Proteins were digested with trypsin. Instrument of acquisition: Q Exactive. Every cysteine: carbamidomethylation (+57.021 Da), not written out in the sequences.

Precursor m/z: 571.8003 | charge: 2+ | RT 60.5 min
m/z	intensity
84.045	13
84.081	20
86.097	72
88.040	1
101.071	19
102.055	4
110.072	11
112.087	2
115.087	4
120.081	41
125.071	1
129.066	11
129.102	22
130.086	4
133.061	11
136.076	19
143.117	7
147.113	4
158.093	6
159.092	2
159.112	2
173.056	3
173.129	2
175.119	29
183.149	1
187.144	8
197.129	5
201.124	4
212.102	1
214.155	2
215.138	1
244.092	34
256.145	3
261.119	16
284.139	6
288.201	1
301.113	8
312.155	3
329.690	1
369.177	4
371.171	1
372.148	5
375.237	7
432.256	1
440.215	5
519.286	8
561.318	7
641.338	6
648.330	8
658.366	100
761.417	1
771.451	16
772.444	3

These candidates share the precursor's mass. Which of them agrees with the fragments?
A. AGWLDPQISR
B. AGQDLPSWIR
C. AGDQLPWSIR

Answer: C
Matching the b and y ions to the spectrum gives 3 for A, 8 for B and 10 for C.

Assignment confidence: 99%
Explained peaks: y_5 658.366; immonium L/I 86.097; b_3 244.092; y_1 175.119; a_2 101.071; y_6 771.451; immonium Q-NH3 84.045; b_2 129.066; internal GDQ 301.113; y_3 375.237; y_4 561.318; y_5-NH3 641.338; y_1-NH3 158.093; internal PW 284.139; b_4 372.148; internal SI 201.124; internal GD 173.056; internal PW-CO 256.145; internal SI-CO 173.129; immonium R-NH3 112.087; immonium W 159.092; y_2 288.201; immonium D 88.040; internal PWS 371.171; y_5^2 329.690